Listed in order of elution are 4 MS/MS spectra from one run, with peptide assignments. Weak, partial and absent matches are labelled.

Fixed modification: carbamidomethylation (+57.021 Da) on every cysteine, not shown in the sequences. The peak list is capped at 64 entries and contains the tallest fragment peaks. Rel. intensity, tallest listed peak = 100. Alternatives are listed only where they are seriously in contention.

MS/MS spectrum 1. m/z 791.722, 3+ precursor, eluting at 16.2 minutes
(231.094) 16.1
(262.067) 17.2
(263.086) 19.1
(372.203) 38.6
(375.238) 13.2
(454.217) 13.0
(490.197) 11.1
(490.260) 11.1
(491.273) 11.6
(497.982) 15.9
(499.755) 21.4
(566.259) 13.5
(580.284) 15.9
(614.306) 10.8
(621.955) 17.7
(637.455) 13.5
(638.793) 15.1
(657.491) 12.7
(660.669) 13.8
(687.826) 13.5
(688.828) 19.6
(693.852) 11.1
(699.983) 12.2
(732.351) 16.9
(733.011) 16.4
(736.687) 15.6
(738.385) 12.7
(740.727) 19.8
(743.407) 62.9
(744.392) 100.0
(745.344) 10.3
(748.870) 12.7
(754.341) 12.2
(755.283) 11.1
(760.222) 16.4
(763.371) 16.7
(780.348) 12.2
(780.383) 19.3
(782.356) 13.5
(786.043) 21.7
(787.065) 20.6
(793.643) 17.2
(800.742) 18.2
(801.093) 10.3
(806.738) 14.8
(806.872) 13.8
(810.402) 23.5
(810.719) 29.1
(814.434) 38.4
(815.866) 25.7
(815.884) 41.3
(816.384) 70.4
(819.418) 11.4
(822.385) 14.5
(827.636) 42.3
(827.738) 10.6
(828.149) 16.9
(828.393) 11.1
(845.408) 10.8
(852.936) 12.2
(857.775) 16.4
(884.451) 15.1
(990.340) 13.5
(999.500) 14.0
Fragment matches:
375.238 y3 +LSR
490.260 y4 +D
743.407 y7 +PGV
372.203 y7 2+
814.434 y8 +A
638.793 y12 2+
745.344 y14 2+ +NV
884.451 b9
499.755 b10 2+ +N
780.348 b15 2+
815.884 b16 2+ +A
806.872 b16-H2O 2+
786.043 parent-NH3 3+
490.197 internal NVEM[+15.9949]
816.384 b16 2+ isotope
Hits:
  LRGQTGGDVNVEM[+15.9949]DAAPGVDLSR, likely, 65%
  something unlisted, unlikely, 35%
Measured neutral mass: 2372.144 Da

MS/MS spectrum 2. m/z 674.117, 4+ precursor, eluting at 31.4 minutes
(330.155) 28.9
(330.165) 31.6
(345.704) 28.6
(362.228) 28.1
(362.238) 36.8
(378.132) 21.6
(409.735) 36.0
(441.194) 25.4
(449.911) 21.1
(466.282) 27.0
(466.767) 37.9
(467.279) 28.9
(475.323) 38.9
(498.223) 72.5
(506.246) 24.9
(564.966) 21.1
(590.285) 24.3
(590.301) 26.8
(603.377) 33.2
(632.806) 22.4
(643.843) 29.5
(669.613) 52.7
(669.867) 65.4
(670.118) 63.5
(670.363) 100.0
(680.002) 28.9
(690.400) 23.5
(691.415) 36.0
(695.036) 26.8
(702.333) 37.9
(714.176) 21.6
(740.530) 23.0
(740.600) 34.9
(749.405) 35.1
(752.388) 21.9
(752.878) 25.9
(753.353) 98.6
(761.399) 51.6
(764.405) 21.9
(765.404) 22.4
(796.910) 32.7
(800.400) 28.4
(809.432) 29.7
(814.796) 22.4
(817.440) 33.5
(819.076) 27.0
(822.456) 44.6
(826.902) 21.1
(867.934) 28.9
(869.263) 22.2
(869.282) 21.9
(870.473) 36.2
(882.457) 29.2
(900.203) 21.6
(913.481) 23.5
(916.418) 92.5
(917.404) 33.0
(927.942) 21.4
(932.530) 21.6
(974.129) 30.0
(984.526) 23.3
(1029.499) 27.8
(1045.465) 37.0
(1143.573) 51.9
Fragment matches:
362.238 y3 +SKK
475.323 y4 +L
603.377 y5 +Q
345.704 y6 2+ +S
409.735 y7 2+ +Q
466.282 y8 2+ +L
822.456 y21 3+
330.165 b3 +EVT
817.440 b14 2+
764.405 y13-NH3 2+
441.194 b4-H2O
752.388 b13-NH3 2+
669.613 parent-H2O 4+
669.867 parent-NH3 4+
670.118 parent-NH3 4+ isotope
670.363 parent-NH3 4+ 2nd isotope
Hits:
  EVTQ[+0.9840]LRHGVQELEIELQSQLSKK, unlikely, 35%
  EVTQLRHGVQ[+0.9840]ELEIELQSQLSKK, unlikely, 25%
  EVTQLRHGVQELEIELQ[+0.9840]SQLSKK, unlikely, 20%
  EVTQLRHGVQELEIELQSQLSKK as its M+1 isotope, unlikely, 5%
  something unlisted, unlikely, 15%
Measured neutral mass: 2692.439 Da

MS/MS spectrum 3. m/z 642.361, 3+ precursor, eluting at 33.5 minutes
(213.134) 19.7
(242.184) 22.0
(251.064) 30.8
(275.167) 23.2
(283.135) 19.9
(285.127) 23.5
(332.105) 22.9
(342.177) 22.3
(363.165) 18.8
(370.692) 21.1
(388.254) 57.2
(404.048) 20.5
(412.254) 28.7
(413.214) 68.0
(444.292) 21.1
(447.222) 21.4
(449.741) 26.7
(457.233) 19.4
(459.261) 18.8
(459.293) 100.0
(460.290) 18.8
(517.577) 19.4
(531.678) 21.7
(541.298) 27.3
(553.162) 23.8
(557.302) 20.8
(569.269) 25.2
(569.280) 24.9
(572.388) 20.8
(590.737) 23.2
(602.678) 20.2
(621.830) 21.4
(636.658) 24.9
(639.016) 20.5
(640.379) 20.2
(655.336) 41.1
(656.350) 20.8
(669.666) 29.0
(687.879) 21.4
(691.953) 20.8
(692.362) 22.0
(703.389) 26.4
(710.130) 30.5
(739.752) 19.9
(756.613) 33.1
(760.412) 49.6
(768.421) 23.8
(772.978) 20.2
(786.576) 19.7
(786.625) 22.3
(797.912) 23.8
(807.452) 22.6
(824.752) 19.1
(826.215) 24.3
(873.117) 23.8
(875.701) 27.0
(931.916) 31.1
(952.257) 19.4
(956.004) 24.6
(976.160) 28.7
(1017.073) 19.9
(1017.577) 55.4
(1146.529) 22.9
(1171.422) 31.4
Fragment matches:
275.167 y2 +KQ
388.254 y3 +L
459.293 y4 +A
342.177 b3 +NVQ
413.214 b4 +A
655.336 b6 +LE
768.421 b7 +I
412.254 internal VQAL
Hits:
  NVQALEIELQSQLALKQ, confident, 99%
Intensity explained: 21%
Protein: Keratin, type I cytoskeletal 10 (KRT10, P13645)
Position in protein: 371-387
Measured neutral mass: 1924.061 Da

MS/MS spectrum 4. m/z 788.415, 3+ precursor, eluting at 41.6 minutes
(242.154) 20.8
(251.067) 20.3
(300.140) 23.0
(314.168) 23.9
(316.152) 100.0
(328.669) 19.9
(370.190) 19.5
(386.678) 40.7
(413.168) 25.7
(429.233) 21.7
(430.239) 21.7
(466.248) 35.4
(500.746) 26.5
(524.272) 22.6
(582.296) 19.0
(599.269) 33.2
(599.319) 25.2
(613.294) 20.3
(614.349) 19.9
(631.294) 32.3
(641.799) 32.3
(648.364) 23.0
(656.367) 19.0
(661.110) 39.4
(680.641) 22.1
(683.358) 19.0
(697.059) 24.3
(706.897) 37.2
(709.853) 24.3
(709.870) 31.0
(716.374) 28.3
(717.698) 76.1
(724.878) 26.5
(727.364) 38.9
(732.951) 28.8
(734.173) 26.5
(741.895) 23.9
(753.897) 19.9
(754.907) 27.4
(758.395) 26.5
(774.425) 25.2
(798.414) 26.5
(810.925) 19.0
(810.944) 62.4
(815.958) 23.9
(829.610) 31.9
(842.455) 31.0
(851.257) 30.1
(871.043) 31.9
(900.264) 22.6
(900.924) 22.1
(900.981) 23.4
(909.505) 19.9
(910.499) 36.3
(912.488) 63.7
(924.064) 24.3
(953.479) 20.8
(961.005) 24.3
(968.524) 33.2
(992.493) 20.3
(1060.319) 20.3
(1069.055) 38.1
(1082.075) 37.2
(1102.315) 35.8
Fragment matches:
753.897 y13 2+
910.499 y16 2+ +SII
1082.075 y19 2+ +DLD
316.152 b3 +SLD
429.233 b4 +L
631.294 b6 +DS
613.294 b6-H2O
Hits:
  SLDLDSIIAEVKAQYE[+14.0157]DIAQK, unlikely, 15%
  SLDLDSIIAE[+14.0157]VKAQYEDIAQK, unlikely, 15%
  SLDLDSIIAEVKAQYED[+14.0157]IAQK, unlikely, 5%
  something unlisted, likely, 65%
The doubt is over which residue is modified.
Measured neutral mass: 2362.223 Da

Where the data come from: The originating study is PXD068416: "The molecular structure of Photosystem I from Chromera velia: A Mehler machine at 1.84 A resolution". Sample species: Chromera velia. Cryo-EM structural study of Photosystem I from the alga Chromera velia, which binds superoxide dismutases as subunits. Mass spectrometry of excised gel spots was used to identify proteins and examine N-glycosylation, including PNGase F deglycosylation of PsaS1. Conditions of this sample: extract: in-gel tryptic digest. Digest: trypsin. For these measurements the instrument was timsTOF SCP.